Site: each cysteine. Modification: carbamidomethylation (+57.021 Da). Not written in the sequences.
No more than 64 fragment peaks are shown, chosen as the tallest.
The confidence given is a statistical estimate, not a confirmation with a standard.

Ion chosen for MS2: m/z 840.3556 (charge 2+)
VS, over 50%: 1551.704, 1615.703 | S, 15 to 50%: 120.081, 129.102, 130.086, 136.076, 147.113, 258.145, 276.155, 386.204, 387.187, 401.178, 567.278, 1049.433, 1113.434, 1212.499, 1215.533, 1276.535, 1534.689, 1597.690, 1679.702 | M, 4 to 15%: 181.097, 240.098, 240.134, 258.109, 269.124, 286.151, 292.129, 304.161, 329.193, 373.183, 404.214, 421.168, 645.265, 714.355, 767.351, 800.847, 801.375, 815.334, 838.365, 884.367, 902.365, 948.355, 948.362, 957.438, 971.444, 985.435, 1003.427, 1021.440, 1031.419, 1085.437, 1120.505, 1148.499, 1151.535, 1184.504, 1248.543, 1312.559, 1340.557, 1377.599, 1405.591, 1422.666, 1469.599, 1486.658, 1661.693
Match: ERDPM(ox)SM(ox)SFYQEK
Posterior probability: 0.99
Theoretical neutral mass: 1678.6967 Da
Mass error: -0.0 ppm
Intensity explained: 54%
Bonds covered: 8 of 12
Order not shown by the fragments: E1-R2, P4-M5, S6-M7, S8-F9
What each peak is:
imm. F: 120.081
y1-18: 129.102
y1-17: 130.086
imm. Y: 136.076
y1: 147.113
y2-18: 258.145
b2-17: 269.124
y2: 276.155
b2: 286.151
a3: 373.183
y3-18: 386.204
y3-17: 387.187
b3: 401.178
y3: 404.214
y4: 567.278
b5: 645.265
y6: 801.375
b7-64: 815.334
b8-64: 902.365
b8-18: 948.355
y8-64: 971.444
b9-64: 1049.433
a9: 1085.437
b9: 1113.434
b10-64: 1212.499
y10-64: 1215.533
b11-64: 1340.557
b12-64: 1469.599
y12-64: 1486.658
parent: 1679.702

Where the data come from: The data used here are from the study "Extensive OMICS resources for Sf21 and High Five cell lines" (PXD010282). Species in the dataset: Spodoptera frugiperda and Trichoplusia ni. Conditions of this sample: strain: Sf21; material: cells; extract: tryptic peptides, high pH reversed-phase prefractionated; method: MaxQuant Andromeda peak list, HCD FTMS. Protease used: trypsin. The peak lists were processed by MaxQuant, which moves fragments of known charge to their 1+ m/z.